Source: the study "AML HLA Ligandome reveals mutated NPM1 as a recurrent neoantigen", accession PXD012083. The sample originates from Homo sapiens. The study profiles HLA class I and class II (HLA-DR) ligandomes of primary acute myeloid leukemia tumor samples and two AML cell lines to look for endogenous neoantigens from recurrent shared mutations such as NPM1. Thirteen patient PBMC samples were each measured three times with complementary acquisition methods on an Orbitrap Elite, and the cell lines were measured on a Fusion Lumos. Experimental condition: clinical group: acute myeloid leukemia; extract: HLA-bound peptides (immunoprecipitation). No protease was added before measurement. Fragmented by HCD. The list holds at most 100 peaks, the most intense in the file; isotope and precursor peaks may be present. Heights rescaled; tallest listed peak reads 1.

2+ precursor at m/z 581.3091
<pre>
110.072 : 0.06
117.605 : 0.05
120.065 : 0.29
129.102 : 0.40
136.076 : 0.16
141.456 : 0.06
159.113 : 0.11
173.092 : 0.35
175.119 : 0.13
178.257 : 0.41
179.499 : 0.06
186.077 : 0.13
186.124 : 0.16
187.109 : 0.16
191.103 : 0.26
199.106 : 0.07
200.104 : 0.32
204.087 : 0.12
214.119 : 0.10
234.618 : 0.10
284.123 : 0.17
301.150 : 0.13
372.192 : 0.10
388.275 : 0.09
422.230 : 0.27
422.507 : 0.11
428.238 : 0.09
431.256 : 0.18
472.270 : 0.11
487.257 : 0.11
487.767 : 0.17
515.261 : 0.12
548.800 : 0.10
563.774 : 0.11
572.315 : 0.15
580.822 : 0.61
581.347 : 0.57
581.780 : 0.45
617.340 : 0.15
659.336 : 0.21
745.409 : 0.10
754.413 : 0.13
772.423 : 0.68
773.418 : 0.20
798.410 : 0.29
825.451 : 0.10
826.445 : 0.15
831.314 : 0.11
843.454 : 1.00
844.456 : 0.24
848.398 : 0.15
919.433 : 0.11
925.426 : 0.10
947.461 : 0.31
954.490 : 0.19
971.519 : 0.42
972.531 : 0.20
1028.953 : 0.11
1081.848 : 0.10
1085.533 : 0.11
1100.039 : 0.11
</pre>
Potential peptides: {"KVTQDSLAQAT": "99%"}
Modifications: none
Elemental formula: C48H84N14O19
Calculated monoisotopic mass: 1160.6037 Da
Share of listed intensity explained: 42%
Cleavages seen: 6 of 10
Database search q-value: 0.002
Source protein: ATP-binding cassette sub-family B member 10, mitochondrial (ABCB10, Q9NRK6)
Organism: Homo sapiens
Precursor neutral mass: 1160.604 Da
Stretches of unproven order: K1-D5
Marked peaks: 843.454 is b8, 772.423 is b7, 971.519 is b9, 173.092 is y2-H2O, 200.104 is internal AQ, 120.065 is y1, 422.230 is b8++, 191.103 is y2, 844.456 is b8 13C, 659.336 is b6, 972.531 is b9 13C, 954.490 is b9-NH3, 826.445 is b8-NH3, 572.315 is b5, 754.413 is b7-H2O, 301.150 is y3-H2O, 825.451 is b8-H2O, 372.192 is y4-H2O